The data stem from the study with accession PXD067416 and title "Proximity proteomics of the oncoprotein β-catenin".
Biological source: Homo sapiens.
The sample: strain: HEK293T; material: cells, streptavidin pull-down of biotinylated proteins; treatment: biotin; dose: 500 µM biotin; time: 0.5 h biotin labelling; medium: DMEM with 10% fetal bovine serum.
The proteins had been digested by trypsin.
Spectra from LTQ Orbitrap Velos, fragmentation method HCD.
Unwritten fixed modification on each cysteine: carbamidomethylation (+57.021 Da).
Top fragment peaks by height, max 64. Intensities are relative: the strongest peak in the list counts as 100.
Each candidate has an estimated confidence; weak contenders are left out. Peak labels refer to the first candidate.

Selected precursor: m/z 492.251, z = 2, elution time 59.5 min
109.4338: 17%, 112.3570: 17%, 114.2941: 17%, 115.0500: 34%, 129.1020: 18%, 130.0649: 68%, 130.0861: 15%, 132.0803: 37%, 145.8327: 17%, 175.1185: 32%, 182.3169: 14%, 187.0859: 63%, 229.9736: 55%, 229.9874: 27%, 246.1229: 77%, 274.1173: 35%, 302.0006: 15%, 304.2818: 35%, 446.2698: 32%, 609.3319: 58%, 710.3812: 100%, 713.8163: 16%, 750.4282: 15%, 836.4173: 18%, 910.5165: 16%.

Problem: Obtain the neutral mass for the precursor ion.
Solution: With 1.00728 as the proton mass, (m/z − 1.00728) × 2 = 982.487 Da.

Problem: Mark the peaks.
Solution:
y1 +R 175.1185
y4 +GIT 446.2698
y5 +Y 609.3319
y6 +T 710.3812
b2 +SW 274.1173
a2 246.1229

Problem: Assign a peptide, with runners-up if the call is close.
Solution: SWTYGITR
How sure: near certain, 99%

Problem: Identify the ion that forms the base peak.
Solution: The peak at m/z 710.3812 is the ion y6, which here means the last 6 residues (TYGITR), charge 1+.

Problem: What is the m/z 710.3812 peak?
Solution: The signal at m/z 710.3812 corresponds to y6, namely the last 6 residues (TYGITR), charge 1+.

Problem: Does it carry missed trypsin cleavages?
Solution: Missed cleavages: none.